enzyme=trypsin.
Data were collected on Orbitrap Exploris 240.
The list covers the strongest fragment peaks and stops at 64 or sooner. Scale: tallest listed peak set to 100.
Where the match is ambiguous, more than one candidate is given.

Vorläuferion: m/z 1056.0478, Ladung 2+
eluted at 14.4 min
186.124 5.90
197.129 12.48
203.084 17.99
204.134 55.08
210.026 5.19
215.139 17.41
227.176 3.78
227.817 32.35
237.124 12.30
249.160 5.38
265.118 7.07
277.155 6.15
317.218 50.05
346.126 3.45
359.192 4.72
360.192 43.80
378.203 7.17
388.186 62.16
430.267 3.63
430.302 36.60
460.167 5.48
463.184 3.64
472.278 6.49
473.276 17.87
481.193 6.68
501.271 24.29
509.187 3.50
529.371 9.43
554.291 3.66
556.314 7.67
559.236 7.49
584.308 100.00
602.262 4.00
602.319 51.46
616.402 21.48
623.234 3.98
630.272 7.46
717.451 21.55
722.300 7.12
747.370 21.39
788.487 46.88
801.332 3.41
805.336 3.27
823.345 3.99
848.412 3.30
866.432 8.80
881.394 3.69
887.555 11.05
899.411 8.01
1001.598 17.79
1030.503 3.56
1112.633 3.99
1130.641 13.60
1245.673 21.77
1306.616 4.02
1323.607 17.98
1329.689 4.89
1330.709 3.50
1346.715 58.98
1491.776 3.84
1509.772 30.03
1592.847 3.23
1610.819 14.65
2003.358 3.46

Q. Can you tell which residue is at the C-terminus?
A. K (lysine).

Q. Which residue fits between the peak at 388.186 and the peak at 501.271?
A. The match is leucine or isoleucine (L/I): gap 113.085, residue mass 113.084.

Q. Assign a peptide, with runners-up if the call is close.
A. [Gln->pyro-Glu]-QLYLTYTDENVATSVILGK
Reliability: 99%

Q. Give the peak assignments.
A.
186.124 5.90 y2-H2O
197.129 12.48 a2
203.084 17.99 ?
204.134 55.08 y2
210.026 5.19 ?
215.139 17.41 int. LT
227.176 3.78 int. IL
227.817 32.35 ?
237.124 12.30 int. TY-CO
249.160 5.38 int. LY-CO
265.118 7.07 int. TY
277.155 6.15 int. LY
317.218 50.05 y3
346.126 3.45 int. TDE
359.192 4.72 int. VATS
360.192 43.80 a3
378.203 7.17 int. YLT
388.186 62.16 b3
430.267 3.63 ?
430.302 36.60 y4
460.167 5.48 int. TDEN
463.184 3.64 ?
472.278 6.49 ?
473.276 17.87 a4
481.193 6.68 int. TYTD
501.271 24.29 b4
509.187 3.50 int. YTDE
529.371 9.43 y5
554.291 3.66 ?
556.314 7.67 ?
559.236 7.49 ?
584.308 100.00 b5-H2O
602.262 4.00 ?
602.319 51.46 b5
616.402 21.48 y6
623.234 3.98 ?
630.272 7.46 ?
717.451 21.55 y7
722.300 7.12 ?
747.370 21.39 b6-H2O
788.487 46.88 y8
801.332 3.41 ?
805.336 3.27 ?
823.345 3.99 ?
848.412 3.30 b7-H2O
866.432 8.80 b7
881.394 3.69 ?
887.555 11.05 y9
899.411 8.01 ?
1001.598 17.79 y10
1030.503 3.56 ?
1112.633 3.99 y11-H2O
1130.641 13.60 y11
1245.673 21.77 y12
1306.616 4.02 ?
1323.607 17.98 b11
1329.689 4.89 y13-NH3
1330.709 3.50 ?
1346.715 58.98 y13
1491.776 3.84 y14-H2O
1509.772 30.03 y14
1592.847 3.23 ?
1610.819 14.65 y15
2003.358 3.46 ?

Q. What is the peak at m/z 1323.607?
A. m/z 1323.607 is assigned as b11, that is, the first 11 residues (QLYLTYTDENV), charge 1+.

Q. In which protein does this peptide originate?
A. Major outer membrane protein (FZK63_00410, A0A5Y8WDG0), residues 122 to 140 (other genes whose proteins hold it: 3).